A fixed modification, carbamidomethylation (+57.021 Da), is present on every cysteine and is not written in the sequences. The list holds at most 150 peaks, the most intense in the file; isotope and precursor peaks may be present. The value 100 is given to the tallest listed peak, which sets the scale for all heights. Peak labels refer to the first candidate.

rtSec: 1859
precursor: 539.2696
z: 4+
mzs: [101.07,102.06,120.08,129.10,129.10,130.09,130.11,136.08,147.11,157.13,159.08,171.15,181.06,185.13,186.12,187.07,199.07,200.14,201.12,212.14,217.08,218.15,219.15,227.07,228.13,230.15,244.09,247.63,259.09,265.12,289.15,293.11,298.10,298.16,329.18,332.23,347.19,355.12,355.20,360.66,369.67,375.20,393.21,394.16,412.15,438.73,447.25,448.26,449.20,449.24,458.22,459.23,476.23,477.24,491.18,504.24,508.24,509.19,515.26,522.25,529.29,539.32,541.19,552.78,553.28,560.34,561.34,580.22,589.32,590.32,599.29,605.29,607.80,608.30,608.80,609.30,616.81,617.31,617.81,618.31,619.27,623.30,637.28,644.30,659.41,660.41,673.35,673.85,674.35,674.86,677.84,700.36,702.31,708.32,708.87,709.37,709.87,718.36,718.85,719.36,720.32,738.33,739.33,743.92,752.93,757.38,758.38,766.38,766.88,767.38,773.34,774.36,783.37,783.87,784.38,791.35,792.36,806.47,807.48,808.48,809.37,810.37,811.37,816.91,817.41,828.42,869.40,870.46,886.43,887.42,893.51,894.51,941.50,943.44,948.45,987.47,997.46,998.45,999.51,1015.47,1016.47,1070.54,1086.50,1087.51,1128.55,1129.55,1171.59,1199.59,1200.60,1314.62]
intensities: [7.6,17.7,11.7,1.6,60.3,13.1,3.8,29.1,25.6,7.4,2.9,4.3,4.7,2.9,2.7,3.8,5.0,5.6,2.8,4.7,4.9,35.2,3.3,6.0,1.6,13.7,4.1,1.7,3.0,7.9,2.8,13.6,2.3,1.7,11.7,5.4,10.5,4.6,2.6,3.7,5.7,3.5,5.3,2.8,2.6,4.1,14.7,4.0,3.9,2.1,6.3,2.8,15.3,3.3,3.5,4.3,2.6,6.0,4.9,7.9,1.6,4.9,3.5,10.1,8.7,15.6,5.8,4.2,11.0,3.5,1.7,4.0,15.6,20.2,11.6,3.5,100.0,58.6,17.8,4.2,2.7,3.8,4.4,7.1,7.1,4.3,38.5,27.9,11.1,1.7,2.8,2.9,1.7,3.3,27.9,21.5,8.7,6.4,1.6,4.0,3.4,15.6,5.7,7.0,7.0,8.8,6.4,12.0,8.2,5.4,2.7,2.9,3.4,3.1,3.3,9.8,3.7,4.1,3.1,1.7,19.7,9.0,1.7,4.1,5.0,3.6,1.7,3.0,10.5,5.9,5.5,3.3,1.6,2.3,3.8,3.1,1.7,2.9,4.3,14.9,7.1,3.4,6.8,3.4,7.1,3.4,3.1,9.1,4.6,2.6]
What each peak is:
y1+ +K	147.11
y2+ +A	218.15
y3+ +E	347.19
y4+ +E	476.23
y5+ +L	589.32
y6+ +E	718.36
y8+ +TE	948.45
y9++ +R	552.78
y10++ +Q	616.81
y11++ +I	673.35
y11+++	449.24
y12++ +A	708.87
y13++ +D	766.38
y14++ +T	816.91
b2+ +TK	230.15
b3+ +Y	393.21
b4+ +E	522.25
b5+ +T	623.30
b6+ +D	738.33
b6++	369.67
b7+ +A	809.37
b13++	783.37
y1-H2O+	129.10
y1-NH3+	130.09
y2-H2O+	200.14
y2-NH3+	201.12
y3-H2O+	329.18
y4-H2O+	458.22
y6-H2O+	700.36
y10-H2O++	607.80
y10-NH3++	608.30
y13-H2O++	757.38
b2-H2O+	212.14
b3-H2O+	375.20
b4-H2O+	504.24
b5-H2O+	605.29
b6-H2O+	720.32
b6-H2O++	360.66
b7-H2O+	791.35
internal-AI-CO	157.13
internal-DA-CO	159.08
internal-AI	185.13
internal-DA	187.07
internal-TD-H2O	199.07
internal-TD	217.08
internal-EE	259.09
internal-YE-CO	265.12
internal-YE	293.11
internal-YET	394.16
internal-YETD	509.19
internal-QRTE	515.26
Imm-Q	101.07
Imm-E	102.06
Imm-Y	136.08
y1-H2O+ 13C	130.11
y2+ 13C	219.15
y4-H2O+ 13C	459.23
y4+ 13C	477.24
y9++ 13C	553.28
y5+ 13C	590.32
y10-NH3++ 13C	608.80
y10-NH3++ 13C2	609.30
y10++ 13C	617.31
y10++ 13C2	617.81
y10++ 13C3	618.31
y11++ 13C	673.85
y11++ 13C2	674.35
y11++ 13C3	674.86
y12++ 13C	709.37
y12++ 13C2	709.87
b6+ 13C	739.33
y13++ 13C	766.88
y13++ 13C2	767.38
b13++ 13C	783.87
b13++ 13C2	784.38
b7-H2O+ 13C	792.36
b7+ 13C	810.37
b7+ 13C2	811.37
y14++ 13C	817.41
Peptide candidates:
1. TKYETDAIQRTEELEEAK (99%)
Elemental formula: C91H148N24O36
Precursor error: +0.2 ppm
Intensity explained: 74%
Bonds covered: 15 of 17
Observed mass: 2153.049 Da
Residues the ladder does not order: T1-K2, T11-E12
Likely interfering peptide: EDQGEYSFVIDGKK, charge 3, m/z 538.93; its peaks: y3+ 332.23, y4+ 447.25, y5+ 560.34, y6+ 659.41, y7+ 806.47, y8+ 893.51

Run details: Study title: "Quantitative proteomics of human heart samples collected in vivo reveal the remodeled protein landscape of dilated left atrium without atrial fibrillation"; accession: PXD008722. The sample derives from Homo sapiens. The sample: material: right atrium biopsy; clinical group: mitral valve regurgitation; fraction: 8. The peptides come from proteins digested with trypsin. These are HCD spectra acquired on Q Exactive.